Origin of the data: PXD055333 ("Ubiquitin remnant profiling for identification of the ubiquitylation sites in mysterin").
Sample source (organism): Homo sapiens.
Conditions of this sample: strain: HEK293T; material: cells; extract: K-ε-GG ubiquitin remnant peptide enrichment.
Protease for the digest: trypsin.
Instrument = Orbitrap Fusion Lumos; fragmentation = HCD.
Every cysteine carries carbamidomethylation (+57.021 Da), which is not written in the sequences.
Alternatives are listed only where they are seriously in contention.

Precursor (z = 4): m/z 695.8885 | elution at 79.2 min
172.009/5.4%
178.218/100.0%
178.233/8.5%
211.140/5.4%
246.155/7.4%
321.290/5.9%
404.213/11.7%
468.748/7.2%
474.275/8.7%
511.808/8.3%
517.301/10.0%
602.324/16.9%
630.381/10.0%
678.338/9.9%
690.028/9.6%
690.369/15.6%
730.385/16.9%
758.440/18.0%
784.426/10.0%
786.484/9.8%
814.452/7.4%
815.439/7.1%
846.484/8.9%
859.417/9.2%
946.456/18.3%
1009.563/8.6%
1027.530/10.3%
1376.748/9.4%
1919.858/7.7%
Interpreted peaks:
404.21 → y4
517.30 → y5 +L
630.38 → y6 +I
758.44 → y7 +Q
1376.75 → y13
1009.56 → y18++
784.43 → b14++
846.48 → b9-H2O
Hits: {"LIAHAGSLTNLAK[GG]YPASTVQILGAEK": "90%"}
Mods: a diglycine remnant of ubiquitin on K13 | Monoisotopic mass: 2779.5232 Da | Explained intensity: 23% | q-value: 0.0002 | From protein: Nucleolar protein 56 (NOP56, O00567) | Position in protein: 308-333 | Organism: Homo sapiens | Observed mass: 2779.525 Da